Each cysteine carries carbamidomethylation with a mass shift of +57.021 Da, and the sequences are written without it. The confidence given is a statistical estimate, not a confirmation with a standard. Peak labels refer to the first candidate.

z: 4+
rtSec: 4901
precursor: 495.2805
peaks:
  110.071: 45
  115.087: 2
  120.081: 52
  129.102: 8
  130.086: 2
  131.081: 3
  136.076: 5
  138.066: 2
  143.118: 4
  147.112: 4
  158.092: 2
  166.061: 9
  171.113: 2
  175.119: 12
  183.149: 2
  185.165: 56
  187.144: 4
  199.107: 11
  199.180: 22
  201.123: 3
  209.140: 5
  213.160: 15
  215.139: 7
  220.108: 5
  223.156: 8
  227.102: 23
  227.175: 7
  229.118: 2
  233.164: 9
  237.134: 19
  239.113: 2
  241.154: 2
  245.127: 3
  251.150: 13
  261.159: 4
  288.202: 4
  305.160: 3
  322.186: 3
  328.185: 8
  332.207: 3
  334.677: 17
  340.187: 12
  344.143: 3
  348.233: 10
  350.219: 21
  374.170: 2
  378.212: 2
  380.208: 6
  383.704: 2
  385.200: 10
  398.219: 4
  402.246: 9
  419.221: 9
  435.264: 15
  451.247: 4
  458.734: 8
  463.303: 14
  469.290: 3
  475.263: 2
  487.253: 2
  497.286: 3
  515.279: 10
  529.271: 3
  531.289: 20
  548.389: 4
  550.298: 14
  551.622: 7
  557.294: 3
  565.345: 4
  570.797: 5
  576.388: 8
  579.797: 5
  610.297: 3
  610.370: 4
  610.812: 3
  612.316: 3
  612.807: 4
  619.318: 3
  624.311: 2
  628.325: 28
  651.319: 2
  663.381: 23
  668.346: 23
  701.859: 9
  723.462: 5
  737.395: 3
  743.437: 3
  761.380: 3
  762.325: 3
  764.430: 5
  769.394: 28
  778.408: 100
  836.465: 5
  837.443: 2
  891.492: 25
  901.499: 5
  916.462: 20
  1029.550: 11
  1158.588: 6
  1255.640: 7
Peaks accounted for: 175.12 [y1+], 288.20 [y2+], 402.25 [y3+], 531.29 [y4+], 668.35 [y5+], 334.68 [y5++], 769.39 [y6+], 385.20 [y6++], 916.46 [y7+], 458.73 [y7++], 1029.55 [y8+], 515.28 [y8++], 1158.59 [y9+], 579.80 [y9++], 1255.64 [y10+], 628.33 [y10++], 419.22 [y10+++], 701.86 [y11++], 551.62 [y13+++], 227.18 [b2+], 463.30 [b4+], 576.39 [b5+], 158.09 [y1-NH3+], 651.32 [y5-NH3+], 570.80 [y9-H2O++], 619.32 [y10-H2O++], 837.44 [b14-NH3++], 199.18 [a2+], 548.39 [a5+], 199.11 [internal PE-CO], 209.14 [internal VH-CO], 223.16 [internal HL-CO], 227.10 [internal PE], 233.16 [internal LF-CO], 237.13 [internal VH], 239.11 [internal TH], 245.13 [internal FP], 251.15 [internal HL], 261.16 [internal LF], 340.19 [internal PEL], 350.22 [internal LVH], 374.17 [internal FPE], 398.22 [internal HLF], 487.25 [internal LFPE], 497.29 [internal VHLF], 110.07 [H immonium], 120.08 [F immonium]
Possible identities:
1. LLVHLFPELFTHENLR	99%
Formula: C94H144N24O23
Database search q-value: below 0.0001
Species: Homo sapiens
Observed mass: 1977.093 Da
Probable co-eluting peptide: VLDLDLFR/2 at m/z 495.79, with 213.16 [b2+], 322.19 [y2+], 328.19 [b3+], 550.30 [y4+], 663.38 [y5+], 778.41 [y6+], 891.49 [y7+]

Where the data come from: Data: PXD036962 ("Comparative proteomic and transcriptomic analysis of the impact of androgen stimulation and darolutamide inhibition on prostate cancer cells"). Source species: Homo sapiens. Protease: trypsin. Spectra were acquired by HCD fragmentation; the instrument was Q Exactive Plus.